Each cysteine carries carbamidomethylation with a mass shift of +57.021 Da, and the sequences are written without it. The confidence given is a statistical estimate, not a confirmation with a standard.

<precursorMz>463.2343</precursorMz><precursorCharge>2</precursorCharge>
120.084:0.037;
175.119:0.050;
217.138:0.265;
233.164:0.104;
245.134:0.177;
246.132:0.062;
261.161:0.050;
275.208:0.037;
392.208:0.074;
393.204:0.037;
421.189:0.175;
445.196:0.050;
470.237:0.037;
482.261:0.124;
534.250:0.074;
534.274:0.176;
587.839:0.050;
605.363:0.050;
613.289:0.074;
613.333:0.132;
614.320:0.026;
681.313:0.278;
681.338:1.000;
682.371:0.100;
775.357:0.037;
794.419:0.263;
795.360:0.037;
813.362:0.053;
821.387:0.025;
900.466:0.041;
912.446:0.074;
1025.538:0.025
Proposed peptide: MLFIMDR
Confidence: confident
Lower-ranked matches: n/a
Modifications: none
Matched intensity: 60%
Backbone bonds with an ion: 5 of 6
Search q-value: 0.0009
Species: Fasciola hepatica
Measured neutral mass: 924.454 Da
Labelled peaks: y1 at 175.119, a2 at 217.138, internal LF-CO at 233.164, b2 at 245.134, internal LF at 261.161, y3 at 421.189, y4 at 534.274, y5 at 681.338, y6 at 794.419

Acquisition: The sample material stems from Fasciola hepatica. Sample conditions: material: extracellular vesicles from excretory-secretory products; time: adult stage, 5 h culture; extract: gravity flow dialysis isolation. Digestion enzyme: trypsin.